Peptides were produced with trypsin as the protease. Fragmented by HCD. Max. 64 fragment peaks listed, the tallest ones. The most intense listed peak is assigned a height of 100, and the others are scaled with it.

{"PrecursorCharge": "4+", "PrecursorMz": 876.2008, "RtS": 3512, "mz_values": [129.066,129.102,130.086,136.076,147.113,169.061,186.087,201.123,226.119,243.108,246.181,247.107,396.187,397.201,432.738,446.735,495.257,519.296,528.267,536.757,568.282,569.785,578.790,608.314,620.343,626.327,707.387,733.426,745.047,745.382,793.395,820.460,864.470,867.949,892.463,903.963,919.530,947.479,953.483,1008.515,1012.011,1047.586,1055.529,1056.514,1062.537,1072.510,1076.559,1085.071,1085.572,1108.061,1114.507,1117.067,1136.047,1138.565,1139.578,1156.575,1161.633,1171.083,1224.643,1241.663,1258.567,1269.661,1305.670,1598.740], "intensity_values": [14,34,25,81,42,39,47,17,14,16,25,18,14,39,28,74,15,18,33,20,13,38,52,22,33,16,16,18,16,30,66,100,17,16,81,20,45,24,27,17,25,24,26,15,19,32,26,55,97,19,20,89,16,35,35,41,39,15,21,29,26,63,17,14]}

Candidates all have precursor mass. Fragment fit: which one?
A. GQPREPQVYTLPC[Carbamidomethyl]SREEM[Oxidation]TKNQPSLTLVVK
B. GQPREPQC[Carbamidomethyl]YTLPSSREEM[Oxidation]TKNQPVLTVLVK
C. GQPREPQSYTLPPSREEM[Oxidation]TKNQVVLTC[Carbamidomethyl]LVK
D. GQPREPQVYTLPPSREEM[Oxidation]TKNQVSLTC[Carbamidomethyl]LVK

Option D. Number of matched b and y ions: 16 for A, 6 for B, 9 for C and 25 for D.

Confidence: 99%
Annotated peaks: [(129.102, "y1-H2O"), (130.086, "y1-NH3"), (136.076, "Imm-Y"), (147.113, "y1"), (169.061, "b2-NH3"), (186.087, "b2"), (201.123, "int(SL)"), (226.119, "int(QP)"), (243.108, "int(NQ)"), (246.181, "y2"), (397.201, "b7++"), (446.735, "b8++"), (519.296, "y4"), (528.267, "b9++"), (568.282, "b5"), (569.785, "b10-H2O++"), (578.790, "b10++"), (608.314, "int(PREPQ)"), (620.343, "y5"), (626.327, "b11-H2O++"), (707.387, "int(PREPQV)"), (733.426, "y6"), (745.047, "y19+++"), (745.382, "y19+++ 13C"), (793.395, "b7"), (820.460, "y7"), (864.470, "a8"), (892.463, "b8"), (919.530, "y8"), (1047.586, "y9"), (1055.529, "b9"), (1056.514, "b18++"), (1085.071, "y19-CH4SO++"), (1085.572, "y19-CH4SO++ 13C"), (1108.061, "y19-H2O++"), (1117.067, "y19++"), (1138.565, "b10-H2O"), (1139.578, "b10-H2O 13C"), (1156.575, "b10"), (1161.633, "y10"), (1171.083, "b20++"), (1241.663, "a11"), (1269.661, "b11"), (1305.670, "y22++")]